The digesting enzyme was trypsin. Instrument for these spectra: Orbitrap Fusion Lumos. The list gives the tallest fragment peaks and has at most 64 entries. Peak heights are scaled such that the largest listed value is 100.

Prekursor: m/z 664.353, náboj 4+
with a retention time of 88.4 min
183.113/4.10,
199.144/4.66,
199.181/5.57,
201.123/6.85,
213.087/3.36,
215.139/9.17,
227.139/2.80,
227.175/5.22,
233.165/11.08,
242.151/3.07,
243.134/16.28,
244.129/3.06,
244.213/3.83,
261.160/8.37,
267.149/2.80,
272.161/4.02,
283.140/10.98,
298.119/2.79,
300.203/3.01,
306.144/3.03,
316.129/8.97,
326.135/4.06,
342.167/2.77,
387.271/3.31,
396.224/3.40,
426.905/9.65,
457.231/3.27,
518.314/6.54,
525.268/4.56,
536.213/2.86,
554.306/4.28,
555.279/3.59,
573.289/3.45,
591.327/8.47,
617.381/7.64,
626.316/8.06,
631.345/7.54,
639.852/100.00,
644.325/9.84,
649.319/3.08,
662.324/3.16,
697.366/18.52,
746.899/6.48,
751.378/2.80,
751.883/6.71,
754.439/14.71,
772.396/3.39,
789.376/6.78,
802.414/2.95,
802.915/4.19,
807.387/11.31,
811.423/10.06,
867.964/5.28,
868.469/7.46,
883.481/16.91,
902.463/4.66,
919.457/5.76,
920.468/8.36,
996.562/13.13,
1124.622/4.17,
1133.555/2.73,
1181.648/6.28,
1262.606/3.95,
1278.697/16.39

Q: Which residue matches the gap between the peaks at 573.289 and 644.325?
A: A gap of 71.036 fits alanine (A), residue mass 71.037.

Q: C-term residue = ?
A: Arginine (R)

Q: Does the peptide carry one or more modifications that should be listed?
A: No modification to report.

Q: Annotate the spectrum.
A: 387.271: y3 +LVR, 518.314: y4 +M, 617.381: y5 +V, 754.439: y6 +H, 883.481: y7 +E, 996.562: y8 +L, 1124.622: y9 +Q, 1181.648: y10 +G, 591.327: y10^2, 1278.697: y11 +P, 639.852: y11^2, 426.905: y11^3, 697.366: y12^2 +D, 746.899: y13^2 +V, 811.423: y14^2 +E, 867.964: y15^2 +L, 272.161: b3 +SAL, 573.289: b6 +ETA, 644.325: b7 +A, 807.387: b8 +Y, 920.468: b9 +L, 554.306: y9-17^2, 631.345: y11-17^2, 802.414: y14-18^2, 802.915: y14-17^2, 555.279: b6-18, 626.316: b7-18, 789.376: b8-18, 902.463: b9-18, 199.181: internal-LL-28, 213.087: internal-DP, 215.139: internal-LE-28, 227.175: internal-LL, 242.151: internal-QL, 243.134: internal-LE, 244.129: internal-TAA, 283.140: internal-PGQ, 306.144: internal-AAY, 396.224: internal-PGQL, 457.231: internal-LEVD, 525.268: internal-PGQLE, 662.324: internal-PGQLEH, 868.469: y15^2 iso1

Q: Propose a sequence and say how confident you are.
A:
* SALETAAYLLEVDPGQLEHVMLVR: very high, 98%

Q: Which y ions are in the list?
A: y3, y4, y5, y6, y7, y8, y9, y10, y11, y12, y13, y14 and y15.